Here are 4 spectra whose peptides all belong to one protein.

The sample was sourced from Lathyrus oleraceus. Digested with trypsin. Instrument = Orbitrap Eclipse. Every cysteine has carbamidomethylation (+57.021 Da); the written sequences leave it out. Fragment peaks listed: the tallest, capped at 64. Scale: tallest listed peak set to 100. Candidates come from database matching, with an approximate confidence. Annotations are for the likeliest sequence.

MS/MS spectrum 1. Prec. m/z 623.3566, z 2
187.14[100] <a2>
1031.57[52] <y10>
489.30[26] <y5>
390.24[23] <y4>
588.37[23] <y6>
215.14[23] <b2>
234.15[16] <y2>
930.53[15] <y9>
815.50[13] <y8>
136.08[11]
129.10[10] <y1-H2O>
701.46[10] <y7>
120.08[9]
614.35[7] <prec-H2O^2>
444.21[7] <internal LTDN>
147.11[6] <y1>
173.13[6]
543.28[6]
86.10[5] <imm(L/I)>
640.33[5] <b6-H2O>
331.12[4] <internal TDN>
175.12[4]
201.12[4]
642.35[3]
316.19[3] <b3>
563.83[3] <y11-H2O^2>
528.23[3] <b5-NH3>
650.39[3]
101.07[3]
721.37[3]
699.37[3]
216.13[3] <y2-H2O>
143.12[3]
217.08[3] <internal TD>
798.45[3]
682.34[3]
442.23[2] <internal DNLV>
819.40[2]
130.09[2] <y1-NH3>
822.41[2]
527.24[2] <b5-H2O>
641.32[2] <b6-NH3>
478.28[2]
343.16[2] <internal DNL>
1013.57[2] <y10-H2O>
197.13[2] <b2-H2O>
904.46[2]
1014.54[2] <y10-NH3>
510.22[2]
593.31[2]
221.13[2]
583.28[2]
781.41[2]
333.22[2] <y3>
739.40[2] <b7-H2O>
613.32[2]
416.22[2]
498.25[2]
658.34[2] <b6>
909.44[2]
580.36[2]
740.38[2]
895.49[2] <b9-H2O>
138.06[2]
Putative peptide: TLTDNLVVGVSK (very high, 99%)

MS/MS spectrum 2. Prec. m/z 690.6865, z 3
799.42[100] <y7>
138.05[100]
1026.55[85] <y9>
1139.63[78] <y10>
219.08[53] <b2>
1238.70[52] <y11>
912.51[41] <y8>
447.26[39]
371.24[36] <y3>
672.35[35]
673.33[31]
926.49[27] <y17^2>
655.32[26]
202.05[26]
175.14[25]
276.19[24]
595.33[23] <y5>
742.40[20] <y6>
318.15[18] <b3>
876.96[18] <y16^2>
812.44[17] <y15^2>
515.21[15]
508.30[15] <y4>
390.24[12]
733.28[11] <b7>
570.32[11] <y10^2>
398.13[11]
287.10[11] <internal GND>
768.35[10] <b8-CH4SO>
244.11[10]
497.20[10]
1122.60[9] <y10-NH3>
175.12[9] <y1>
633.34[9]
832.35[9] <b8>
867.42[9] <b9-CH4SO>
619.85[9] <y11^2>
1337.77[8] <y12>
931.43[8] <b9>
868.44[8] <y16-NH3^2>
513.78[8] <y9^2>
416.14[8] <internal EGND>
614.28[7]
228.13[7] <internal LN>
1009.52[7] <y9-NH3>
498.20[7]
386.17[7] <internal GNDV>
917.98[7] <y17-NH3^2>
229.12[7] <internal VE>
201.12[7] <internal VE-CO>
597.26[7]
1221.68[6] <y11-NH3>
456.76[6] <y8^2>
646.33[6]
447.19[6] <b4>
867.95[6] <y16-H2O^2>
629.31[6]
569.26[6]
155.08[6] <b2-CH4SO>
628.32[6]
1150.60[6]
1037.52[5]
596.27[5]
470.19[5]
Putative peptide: AM[Oxidation]VEGNDVVLNLGFSHPVR (very high, 99%)

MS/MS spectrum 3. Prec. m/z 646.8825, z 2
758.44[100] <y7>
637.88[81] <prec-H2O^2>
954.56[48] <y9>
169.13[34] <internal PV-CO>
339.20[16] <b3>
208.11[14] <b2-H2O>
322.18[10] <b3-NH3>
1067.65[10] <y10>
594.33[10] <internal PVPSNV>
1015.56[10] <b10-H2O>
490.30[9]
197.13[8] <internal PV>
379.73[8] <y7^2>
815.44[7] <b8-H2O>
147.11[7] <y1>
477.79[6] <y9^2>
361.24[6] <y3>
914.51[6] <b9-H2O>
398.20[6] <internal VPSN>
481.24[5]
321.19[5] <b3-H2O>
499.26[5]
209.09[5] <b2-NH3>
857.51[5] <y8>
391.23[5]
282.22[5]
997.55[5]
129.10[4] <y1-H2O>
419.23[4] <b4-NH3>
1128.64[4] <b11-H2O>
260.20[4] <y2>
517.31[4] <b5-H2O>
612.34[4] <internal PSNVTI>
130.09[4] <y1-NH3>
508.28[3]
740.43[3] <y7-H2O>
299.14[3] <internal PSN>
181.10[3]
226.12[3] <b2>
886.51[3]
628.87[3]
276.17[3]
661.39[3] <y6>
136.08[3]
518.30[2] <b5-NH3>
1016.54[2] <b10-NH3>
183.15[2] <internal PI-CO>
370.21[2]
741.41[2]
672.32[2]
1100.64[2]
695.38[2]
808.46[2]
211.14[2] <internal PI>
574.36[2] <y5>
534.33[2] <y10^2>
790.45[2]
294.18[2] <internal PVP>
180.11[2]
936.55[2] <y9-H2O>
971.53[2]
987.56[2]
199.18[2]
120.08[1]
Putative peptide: QPIPVPSNVTIK (very high, 99%)

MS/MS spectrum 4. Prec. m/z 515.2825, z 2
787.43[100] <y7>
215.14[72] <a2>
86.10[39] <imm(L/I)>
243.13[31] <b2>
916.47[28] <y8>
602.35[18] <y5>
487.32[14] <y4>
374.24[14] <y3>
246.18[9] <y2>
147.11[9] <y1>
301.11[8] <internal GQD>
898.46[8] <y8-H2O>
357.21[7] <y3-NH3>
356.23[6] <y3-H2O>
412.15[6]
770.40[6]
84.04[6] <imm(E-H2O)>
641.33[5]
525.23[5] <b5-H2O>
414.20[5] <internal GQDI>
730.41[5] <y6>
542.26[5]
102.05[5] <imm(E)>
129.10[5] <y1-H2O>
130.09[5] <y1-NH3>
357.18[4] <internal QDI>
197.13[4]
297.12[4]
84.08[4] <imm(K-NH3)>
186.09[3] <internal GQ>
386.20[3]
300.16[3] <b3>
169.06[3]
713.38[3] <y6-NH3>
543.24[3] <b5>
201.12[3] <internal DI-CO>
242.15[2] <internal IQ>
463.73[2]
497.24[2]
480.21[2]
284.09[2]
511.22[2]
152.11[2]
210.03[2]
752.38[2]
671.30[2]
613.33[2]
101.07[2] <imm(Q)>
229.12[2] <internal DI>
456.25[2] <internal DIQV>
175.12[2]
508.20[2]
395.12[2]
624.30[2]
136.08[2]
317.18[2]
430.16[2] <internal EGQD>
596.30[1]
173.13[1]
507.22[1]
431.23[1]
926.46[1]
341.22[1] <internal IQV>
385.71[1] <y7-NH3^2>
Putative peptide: LEGQDIQVK (very high, 99%)

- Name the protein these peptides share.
  Large ribosomal subunit protein uL6c (KIW84_012907, A0A9D5GXB0, Pisum sativum).

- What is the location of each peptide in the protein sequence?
  QPIPVPSNVTIK (73-84), LEGQDIQVK (85-93), TLTDNLVVGVSK (137-148), AMVEGNDVVLNLGFSHPVR (163-181).

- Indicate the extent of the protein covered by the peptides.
  The peptides include 52 of the 247 residues of the protein (21%).